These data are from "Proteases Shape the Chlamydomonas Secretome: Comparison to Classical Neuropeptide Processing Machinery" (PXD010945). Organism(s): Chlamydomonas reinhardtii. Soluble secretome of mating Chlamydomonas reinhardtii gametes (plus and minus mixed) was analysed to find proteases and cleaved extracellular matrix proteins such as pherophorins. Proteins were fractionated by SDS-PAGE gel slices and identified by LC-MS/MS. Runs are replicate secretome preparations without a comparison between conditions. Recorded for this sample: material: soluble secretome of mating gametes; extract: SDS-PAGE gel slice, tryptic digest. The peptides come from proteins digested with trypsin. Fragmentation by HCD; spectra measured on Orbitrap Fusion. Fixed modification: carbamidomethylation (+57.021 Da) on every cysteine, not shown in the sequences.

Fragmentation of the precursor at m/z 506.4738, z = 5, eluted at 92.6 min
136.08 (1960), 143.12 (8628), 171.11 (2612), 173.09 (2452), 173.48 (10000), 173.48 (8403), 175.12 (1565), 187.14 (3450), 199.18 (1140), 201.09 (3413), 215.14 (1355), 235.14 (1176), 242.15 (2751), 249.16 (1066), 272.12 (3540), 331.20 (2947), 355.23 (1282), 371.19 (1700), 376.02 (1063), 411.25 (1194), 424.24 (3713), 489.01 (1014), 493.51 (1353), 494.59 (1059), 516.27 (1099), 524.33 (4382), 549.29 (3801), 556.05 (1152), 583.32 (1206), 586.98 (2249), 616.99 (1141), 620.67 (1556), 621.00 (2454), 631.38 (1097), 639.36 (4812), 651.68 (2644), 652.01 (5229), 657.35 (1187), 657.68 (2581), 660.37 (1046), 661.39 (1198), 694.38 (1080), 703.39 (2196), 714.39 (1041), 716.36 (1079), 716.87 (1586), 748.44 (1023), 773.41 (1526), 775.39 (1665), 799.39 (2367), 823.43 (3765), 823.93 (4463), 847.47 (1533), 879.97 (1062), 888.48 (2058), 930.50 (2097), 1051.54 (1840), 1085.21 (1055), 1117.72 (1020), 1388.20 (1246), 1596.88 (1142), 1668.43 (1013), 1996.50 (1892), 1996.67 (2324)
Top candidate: AVAEAVQTLTITRPDDWHLHVR, probability 0.99
Theoretical neutral mass: 2527.3296 Da
Precursor mass error: +1.2 ppm
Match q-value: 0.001
Source protein: Dihydroorotase, mitochondrial (CHLRE_11g467550v5, A0A2K3D822)
Location: 43-64
Precursor neutral mass: 2527.333 Da
Termini: one end was not made by the enzyme
Stretches of unproven order: A1-V2, A5-Q7, T10-I11, T12-D16, H20-V21
Peak labels:
| m/z | ion |
|---|---|
| 175.12 | y1 |
| 411.25 | y3 |
| 524.33 | y4 |
| 661.39 | y5 |
| 331.20 | y5++ |
| 847.47 | y6 |
| 424.24 | y6++ |
| 716.36 | y11++ |
| 823.43 | y13++ |
| 549.29 | y13+++ |
| 879.97 | y14++ |
| 586.98 | y14+++ |
| 930.50 | y15++ |
| 620.67 | y15+++ |
| 171.11 | b2 |
| 242.15 | b3 |
| 371.19 | b4 |
| 143.12 | a2 |
| 272.12 | int AEA |
| 621.00 | y15+++ iso1 |
| 716.87 | y11++ iso1 |
| 823.93 | y13++ iso1 |